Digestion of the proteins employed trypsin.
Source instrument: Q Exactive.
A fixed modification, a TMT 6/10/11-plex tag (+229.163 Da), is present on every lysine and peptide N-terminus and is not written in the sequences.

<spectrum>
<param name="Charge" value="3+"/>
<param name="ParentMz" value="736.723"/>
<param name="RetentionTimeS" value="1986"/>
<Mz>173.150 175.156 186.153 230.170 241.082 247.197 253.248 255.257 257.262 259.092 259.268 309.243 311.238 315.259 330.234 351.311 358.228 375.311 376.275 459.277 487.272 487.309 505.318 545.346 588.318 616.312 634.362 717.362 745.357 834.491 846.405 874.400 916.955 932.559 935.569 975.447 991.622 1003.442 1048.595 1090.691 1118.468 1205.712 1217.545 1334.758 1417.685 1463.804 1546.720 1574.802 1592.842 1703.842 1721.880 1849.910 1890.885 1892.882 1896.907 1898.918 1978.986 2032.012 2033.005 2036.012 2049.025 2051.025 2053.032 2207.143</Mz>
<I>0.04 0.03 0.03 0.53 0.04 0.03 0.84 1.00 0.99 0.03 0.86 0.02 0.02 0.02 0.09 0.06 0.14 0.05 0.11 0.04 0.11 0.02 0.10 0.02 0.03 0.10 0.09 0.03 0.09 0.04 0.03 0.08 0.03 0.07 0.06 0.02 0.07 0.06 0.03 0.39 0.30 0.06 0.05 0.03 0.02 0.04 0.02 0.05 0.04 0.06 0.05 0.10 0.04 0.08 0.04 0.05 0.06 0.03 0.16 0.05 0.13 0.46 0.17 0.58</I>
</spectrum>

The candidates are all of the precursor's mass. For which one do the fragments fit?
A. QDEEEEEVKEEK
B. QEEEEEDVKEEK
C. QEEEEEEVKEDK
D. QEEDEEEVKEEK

B, sequence QEEEEEDVKEEK.

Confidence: firm
Fragment matches: y1 +K 376.275 | y2 +E 505.318 | y3 +E 634.362 | y4 +K 991.622 | y5 +V 1090.691 | y6 +D 1205.712 | y7 +E 1334.758 | y8 +E 1463.804 | y9 +E 1592.842 | y10 +E 1721.880 | b1 +Q 358.228 | b2 +E 487.272 | b3 +E 616.312 | b4 +E 745.357 | b5 +E 874.400 | b6 +E 1003.442 | b7 +D 1118.468 | b8 +V 1217.545 | b9 +K 1574.802 | b10 +E 1703.842 | b11++ +E 916.955 | y2-H2O 487.309 | a1 330.234 | a2 459.277 | a3 588.318 | a4 717.362 | a5 846.405 | a6 975.447 | whole tag 230.170